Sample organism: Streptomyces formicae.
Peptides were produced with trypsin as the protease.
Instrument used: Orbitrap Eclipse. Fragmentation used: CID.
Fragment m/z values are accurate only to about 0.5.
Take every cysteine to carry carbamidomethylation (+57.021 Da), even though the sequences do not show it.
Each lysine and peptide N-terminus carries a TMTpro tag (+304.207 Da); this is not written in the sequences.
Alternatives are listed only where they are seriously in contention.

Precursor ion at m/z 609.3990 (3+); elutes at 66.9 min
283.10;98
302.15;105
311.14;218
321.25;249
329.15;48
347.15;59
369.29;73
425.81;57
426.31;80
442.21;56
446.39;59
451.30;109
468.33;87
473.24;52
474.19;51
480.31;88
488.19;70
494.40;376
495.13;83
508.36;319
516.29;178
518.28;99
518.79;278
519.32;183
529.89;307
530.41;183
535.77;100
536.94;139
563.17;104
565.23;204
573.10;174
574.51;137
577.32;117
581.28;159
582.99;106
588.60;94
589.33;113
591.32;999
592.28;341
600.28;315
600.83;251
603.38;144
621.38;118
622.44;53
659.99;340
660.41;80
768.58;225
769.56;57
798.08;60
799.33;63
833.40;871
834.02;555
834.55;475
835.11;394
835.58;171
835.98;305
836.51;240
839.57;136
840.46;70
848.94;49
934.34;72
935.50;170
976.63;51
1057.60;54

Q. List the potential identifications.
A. KLHAFIGK (99%)

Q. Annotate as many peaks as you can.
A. 369.29 -> b1 2+, 425.81 -> b2 2+, 451.30 -> y1, 494.40 -> b3 2+, 508.36 -> y2, 529.89 -> b4 2+, 621.38 -> y3, 622.44 -> y3 M+1, 659.99 -> b6 2+, 768.58 -> y4, 769.56 -> y4 M+1, 839.57 -> y5, 840.46 -> y5 M+1, 976.63 -> y6